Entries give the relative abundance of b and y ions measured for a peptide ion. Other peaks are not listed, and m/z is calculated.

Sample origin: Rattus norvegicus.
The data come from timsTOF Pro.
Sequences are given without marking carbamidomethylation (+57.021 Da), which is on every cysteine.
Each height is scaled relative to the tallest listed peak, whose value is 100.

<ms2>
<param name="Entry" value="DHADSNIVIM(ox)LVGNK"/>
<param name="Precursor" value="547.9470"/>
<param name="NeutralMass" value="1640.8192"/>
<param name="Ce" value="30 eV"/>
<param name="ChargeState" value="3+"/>
<mzs>395.73 417.25 483.24 530.33 640.23 753.32 790.45 852.38 1324.66</mzs>
<intensities>100.0 57.1 27.3 41.6 93.5 45.5 76.6 32.5 11.7</intensities>
<label>"y(7)++" "y(4)" "b(9)++" "y(5)" "b(6)" "b(7)" "y(7)" "b(8)" "b(12)"</label>
</ms2>

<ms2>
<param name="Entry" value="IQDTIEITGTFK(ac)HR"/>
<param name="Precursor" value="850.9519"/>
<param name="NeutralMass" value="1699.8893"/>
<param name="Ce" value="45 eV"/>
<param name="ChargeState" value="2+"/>
<mzs>242.15 312.18 357.18 458.22 482.28 571.31 629.35 700.35 730.40 787.42 813.44 888.47 914.48 1001.55 1130.60 1243.68 1344.73 1459.75 1526.78</mzs>
<intensities>69.8 57.0 28.2 30.9 57.0 16.1 49.0 36.2 40.9 100.0 24.8 45.6 25.5 49.0 32.9 29.5 8.1 45.0 22.1</intensities>
<label>"b(2)" "y(2)" "b(3)" "b(4)" "y(3)" "b(5)" "y(4)" "b(6)" "y(5)" "y(6)" "b(7)" "y(7)" "b(8)" "y(8)" "y(9)" "y(10)" "y(11)" "y(12)" "b(13)"</label>
</ms2>

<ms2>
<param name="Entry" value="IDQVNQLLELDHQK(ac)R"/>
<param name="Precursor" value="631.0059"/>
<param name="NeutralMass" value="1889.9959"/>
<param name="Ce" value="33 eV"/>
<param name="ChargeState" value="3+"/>
<mzs>345.22 357.18 419.73 456.25 473.28 484.25 540.79 570.29 597.34 610.34 661.36 698.35 709.87 718.39 725.37 767.92 811.43 831.95 838.45 889.46 967.50 1053.56 1080.58 1193.66 1435.77</mzs>
<intensities>67.8 44.8 72.0 32.2 42.0 83.2 69.9 50.3 86.0 18.9 45.5 44.1 36.4 100.0 43.4 48.2 32.2 69.9 18.9 58.7 16.8 17.5 47.6 37.1 7.0</intensities>
<label>"y(2)" "b(3)" "y(6)++" "b(4)" "y(3)" "y(7)++" "y(8)++" "b(5)" "y(9)++" "y(4)" "y(10)++" "b(6)" "b(12)++" "y(11)++" "y(5)" "y(12)++" "b(7)" "y(13)++" "y(6)" "y(14)++" "y(7)" "b(9)" "y(8)" "y(9)" "y(11)"</label>
</ms2>

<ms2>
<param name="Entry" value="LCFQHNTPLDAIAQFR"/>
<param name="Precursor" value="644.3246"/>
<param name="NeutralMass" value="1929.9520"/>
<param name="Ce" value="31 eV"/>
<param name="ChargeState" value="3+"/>
<mzs>274.12 450.25 451.20 499.73 515.79 521.28 549.25 566.31 613.78 634.37 649.30 691.86 705.40 800.35 820.43 829.43 901.40 933.52 998.45 1030.57 1297.60</mzs>
<intensities>32.2 10.9 64.9 51.2 75.3 40.2 35.6 55.8 49.4 40.8 43.1 64.4 24.7 23.0 100.0 43.7 5.2 37.4 28.7 29.3 5.7</intensities>
<label>"b(2)" "y(3)" "b(7)++" "b(8)++" "y(9)++" "y(4)" "b(4)" "y(10)++" "b(10)++" "y(5)" "b(11)++" "y(12)++" "y(6)" "b(6)" "y(7)" "y(14)++" "b(7)" "y(8)" "b(8)" "y(9)" "b(11)"</label>
</ms2>

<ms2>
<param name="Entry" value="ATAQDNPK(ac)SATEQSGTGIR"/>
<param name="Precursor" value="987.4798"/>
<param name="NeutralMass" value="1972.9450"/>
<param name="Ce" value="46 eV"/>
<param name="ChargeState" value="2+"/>
<mzs>345.22 372.19 446.27 487.21 503.29 590.33 601.26 718.38 847.43 868.42 948.47 955.45 1019.51 1026.49 1106.54 1127.53 1256.58 1276.65 1373.70 1384.63 1629.74</mzs>
<intensities>85.6 69.2 51.0 47.1 56.7 88.5 78.9 100.0 47.1 48.1 72.1 52.9 81.7 21.2 23.1 26.0 22.1 53.9 49.0 19.2 44.2</intensities>
<label>"y(3)" "b(4)" "y(4)" "b(5)" "y(5)" "y(6)" "b(6)" "y(7)" "y(8)" "b(8)" "y(9)" "b(9)" "y(10)" "b(10)" "y(11)" "b(11)" "b(12)" "y(12)" "y(13)" "b(13)" "b(16)"</label>
</ms2>

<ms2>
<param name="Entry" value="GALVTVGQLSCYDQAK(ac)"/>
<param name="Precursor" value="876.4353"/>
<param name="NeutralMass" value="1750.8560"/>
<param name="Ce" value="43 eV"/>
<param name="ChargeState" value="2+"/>
<mzs>242.15 260.16 341.22 388.22 442.27 503.25 541.33 598.36 666.31 726.41 826.34 839.50 913.37 926.53 1026.46 1154.51 1211.54 1249.62 1310.60 1364.65 1411.65 1563.75</mzs>
<intensities>34.1 64.8 100.0 44.3 32.6 36.7 20.8 68.9 49.2 23.1 42.8 43.6 40.5 18.9 25.8 33.0 20.5 11.7 11.0 14.8 26.5 22.4</intensities>
<label>"b(3)" "y(2)" "b(4)" "y(3)" "b(5)" "y(4)" "b(6)" "b(7)" "y(5)" "b(8)" "y(6)" "b(9)" "y(7)" "b(10)" "y(8)" "y(9)" "y(10)" "b(12)" "y(11)" "b(13)" "y(12)" "b(15)"</label>
</ms2>

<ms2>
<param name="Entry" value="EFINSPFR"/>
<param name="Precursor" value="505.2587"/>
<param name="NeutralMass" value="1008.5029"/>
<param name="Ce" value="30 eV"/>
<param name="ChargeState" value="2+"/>
<mzs>277.12 390.20 419.24 506.27 620.32 733.40</mzs>
<intensities>35.0 40.5 31.8 25.0 100.0 27.7</intensities>
<label>"b(2)" "b(3)" "y(3)" "y(4)" "y(5)" "y(6)"</label>
</ms2>

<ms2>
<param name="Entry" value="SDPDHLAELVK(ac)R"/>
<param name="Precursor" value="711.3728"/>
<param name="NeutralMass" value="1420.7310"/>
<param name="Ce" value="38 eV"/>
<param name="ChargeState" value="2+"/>
<mzs>444.29 552.20 557.38 665.29 686.42 736.33 757.46 865.37 870.54 978.45 1007.60 1077.52 1122.63</mzs>
<intensities>25.9 54.9 54.0 34.8 73.7 38.8 100.0 29.5 64.7 17.9 20.5 18.8 21.9</intensities>
<label>"y(3)" "b(5)" "y(4)" "b(6)" "y(5)" "b(7)" "y(6)" "b(8)" "y(7)" "b(9)" "y(8)" "b(10)" "y(9)"</label>
</ms2>

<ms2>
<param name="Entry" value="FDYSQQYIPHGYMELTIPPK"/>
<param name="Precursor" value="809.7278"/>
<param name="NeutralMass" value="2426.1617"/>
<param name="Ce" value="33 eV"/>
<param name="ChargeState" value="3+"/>
<mzs>263.10 426.17 513.20 643.33 748.40 829.93 893.96 932.38 957.99 1045.46 1083.04 1140.55 1382.71</mzs>
<intensities>73.1 56.9 24.6 51.6 58.4 76.9 17.7 35.4 53.1 16.1 100.0 60.0 25.4</intensities>
<label>"b(2)" "b(3)" "b(4)" "y(11)++" "y(13)++" "y(14)++" "y(15)++" "b(7)" "y(16)++" "b(8)" "y(18)++" "y(19)++" "y(12)"</label>
</ms2>

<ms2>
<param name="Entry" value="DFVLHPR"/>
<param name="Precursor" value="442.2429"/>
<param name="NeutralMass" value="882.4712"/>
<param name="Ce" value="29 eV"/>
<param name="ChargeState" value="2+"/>
<mzs>263.10 272.17 362.17 409.23 522.31 612.31 621.38 768.45</mzs>
<intensities>31.6 17.4 14.1 48.8 100.0 8.9 80.9 8.4</intensities>
<label>"b(2)" "y(2)" "b(3)" "y(3)" "y(4)" "b(5)" "y(5)" "y(6)"</label>
</ms2>

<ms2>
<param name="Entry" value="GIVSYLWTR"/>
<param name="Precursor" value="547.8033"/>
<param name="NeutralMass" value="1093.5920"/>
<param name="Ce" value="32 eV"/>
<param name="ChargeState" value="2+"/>
<mzs>520.28 575.33 738.39 825.43 924.49</mzs>
<intensities>6.7 34.3 23.6 100.0 30.9</intensities>
<label>"b(5)" "y(4)" "y(5)" "y(6)" "y(7)"</label>
</ms2>

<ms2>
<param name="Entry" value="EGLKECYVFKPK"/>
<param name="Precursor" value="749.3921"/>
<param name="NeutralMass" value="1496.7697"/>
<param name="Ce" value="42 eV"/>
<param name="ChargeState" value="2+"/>
<mzs>244.17 372.26 519.33 717.32 781.46 880.39 941.49 1070.53 1126.52 1198.63</mzs>
<intensities>59.1 100.0 75.4 41.8 74.6 40.0 46.4 68.2 54.5 50.0</intensities>
<label>"y(2)" "y(3)" "y(4)" "b(6)" "y(6)" "b(7)" "y(7)" "y(8)" "b(9)" "y(9)"</label>
</ms2>

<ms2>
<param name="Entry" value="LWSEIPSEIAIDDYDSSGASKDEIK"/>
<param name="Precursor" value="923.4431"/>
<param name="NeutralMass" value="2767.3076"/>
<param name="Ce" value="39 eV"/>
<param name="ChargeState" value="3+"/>
<mzs>300.17 387.20 516.25 629.33 719.39 726.38 821.88 857.39 1070.50 1127.04 1191.56 1235.08 1239.66 1299.61 1311.61 1642.74</mzs>
<intensities>35.5 35.0 91.5 71.0 28.0 39.0 35.0 26.0 100.0 29.0 29.5 47.0 32.0 15.5 32.5 24.5</intensities>
<label>"b(2)" "b(3)" "b(4)" "b(5)" "y(6)" "b(6)" "y(15)++" "y(16)++" "y(20)++" "y(21)++" "y(22)++" "y(23)++" "b(11)" "y(12)" "b(24)++" "y(15)"</label>
</ms2>